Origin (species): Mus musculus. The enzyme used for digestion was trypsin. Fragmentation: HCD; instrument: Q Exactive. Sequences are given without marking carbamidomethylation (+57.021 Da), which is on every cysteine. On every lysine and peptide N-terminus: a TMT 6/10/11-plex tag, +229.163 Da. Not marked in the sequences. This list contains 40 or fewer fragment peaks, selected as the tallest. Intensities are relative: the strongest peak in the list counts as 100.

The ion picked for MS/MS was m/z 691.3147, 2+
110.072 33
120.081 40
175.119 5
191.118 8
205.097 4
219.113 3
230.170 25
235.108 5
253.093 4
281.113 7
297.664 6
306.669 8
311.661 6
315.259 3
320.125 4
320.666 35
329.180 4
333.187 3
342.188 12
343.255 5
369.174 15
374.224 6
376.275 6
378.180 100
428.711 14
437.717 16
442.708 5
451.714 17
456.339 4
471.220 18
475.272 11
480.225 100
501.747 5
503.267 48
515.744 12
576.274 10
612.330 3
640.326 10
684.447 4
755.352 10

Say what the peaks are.
281.113	y(2) +FD
374.224	b(2) +SG
503.267	b(3) +E
640.326	b(4) +H
755.352	b(5) +D
378.180	b(5)++
451.714	b(6)++ +F
480.225	b(7)++ +G
515.744	b(8)++ +A
369.174	b(5)-H2O++
442.708	b(6)-H2O++
471.220	b(7)-H2O++
475.272	a(3)
612.330	a(4)
191.118	internal-AF-CO
205.097	internal-FG
219.113	internal-AF
253.093	internal-HD
320.125	internal-DFG
110.072	immonium H
120.081	immonium F
230.170	tag ion

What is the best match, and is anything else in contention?
SGEHDFGAAFD - high, 99%

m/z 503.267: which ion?
m/z 503.267: b(3), the first 3 residues (SGE), charge 1+.